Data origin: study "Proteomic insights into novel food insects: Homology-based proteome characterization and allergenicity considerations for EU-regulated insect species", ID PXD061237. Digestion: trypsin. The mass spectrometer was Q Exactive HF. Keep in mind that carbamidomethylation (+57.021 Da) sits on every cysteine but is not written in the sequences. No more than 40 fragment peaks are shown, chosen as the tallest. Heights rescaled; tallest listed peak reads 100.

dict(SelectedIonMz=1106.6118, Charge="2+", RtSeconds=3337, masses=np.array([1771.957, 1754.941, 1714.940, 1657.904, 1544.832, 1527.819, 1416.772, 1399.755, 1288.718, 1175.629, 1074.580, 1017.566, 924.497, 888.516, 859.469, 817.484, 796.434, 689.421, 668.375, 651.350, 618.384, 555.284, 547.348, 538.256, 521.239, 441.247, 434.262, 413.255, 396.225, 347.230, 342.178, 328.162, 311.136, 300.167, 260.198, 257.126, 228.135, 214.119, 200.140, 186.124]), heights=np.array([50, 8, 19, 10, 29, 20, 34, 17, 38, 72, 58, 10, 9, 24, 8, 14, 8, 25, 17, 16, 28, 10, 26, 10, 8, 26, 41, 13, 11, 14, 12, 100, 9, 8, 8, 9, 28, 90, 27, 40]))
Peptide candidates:
  NVNIGGLQQLTGEAQAALSSIK (99%)
Formula: C94H162N28O33; Precursor error: +10.5 ppm; Explained intensity: 95%; Bond coverage: 19 of 21; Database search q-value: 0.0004; Measured neutral mass: 2211.209 Da
Marked peaks: 260.20 is y2, 347.23 is y3, 434.26 is y4, 547.35 is y5, 618.38 is y6, 689.42 is y7, 817.48 is y8, 888.52 is y9, 1017.57 is y10, 1074.58 is y11, 1175.63 is y12, 1288.72 is y13, 1416.77 is y14, 1544.83 is y15, 1657.90 is y16, 1714.94 is y17, 1771.96 is y18, 214.12 is b2, 328.16 is b3, 441.25 is b4, 668.38 is b7, 796.43 is b8, 924.50 is b9, 1399.76 is y14-NH3, 1527.82 is y15-NH3, 1754.94 is y18-NH3, 311.14 is b3-NH3, 651.35 is b7-NH3, 186.12 is a2, 300.17 is a3, 413.26 is a4, 200.14 is int NI-CO, 228.14 is int NI, 257.13 is int QQ, 342.18 is int NIGG